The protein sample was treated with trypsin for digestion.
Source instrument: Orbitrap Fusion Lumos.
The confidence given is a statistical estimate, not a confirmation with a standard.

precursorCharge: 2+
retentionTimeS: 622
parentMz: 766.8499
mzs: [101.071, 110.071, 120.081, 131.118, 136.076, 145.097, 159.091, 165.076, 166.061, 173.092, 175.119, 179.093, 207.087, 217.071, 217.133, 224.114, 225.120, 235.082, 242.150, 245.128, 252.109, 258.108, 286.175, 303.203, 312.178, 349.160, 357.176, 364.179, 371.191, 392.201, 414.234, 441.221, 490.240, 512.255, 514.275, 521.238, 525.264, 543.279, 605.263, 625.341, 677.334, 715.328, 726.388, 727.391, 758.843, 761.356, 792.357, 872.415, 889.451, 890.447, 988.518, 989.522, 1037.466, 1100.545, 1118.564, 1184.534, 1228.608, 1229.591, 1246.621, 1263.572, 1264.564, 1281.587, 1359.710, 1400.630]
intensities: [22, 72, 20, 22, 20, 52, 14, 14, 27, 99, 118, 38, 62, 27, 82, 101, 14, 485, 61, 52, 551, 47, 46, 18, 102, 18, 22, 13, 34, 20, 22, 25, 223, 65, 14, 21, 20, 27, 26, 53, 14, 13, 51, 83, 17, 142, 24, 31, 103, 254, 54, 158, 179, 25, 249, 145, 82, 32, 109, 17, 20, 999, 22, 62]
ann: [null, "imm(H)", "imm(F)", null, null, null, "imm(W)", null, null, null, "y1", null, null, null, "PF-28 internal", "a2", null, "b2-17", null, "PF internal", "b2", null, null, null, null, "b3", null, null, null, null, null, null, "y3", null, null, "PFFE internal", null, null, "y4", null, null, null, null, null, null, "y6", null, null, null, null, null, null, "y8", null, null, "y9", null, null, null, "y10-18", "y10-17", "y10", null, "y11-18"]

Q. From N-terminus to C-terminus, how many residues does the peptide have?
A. It has 12 residues.

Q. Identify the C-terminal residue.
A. Arginine, written R.

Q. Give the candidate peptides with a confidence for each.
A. NHPFFEGVDWER - 99%

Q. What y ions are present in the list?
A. y1, y3, y4, y6, y8, y9 and y10.

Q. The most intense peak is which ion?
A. The signal at m/z 1281.587 corresponds to y10, namely the last 10 residues (PFFEGVDWER), charge 1+.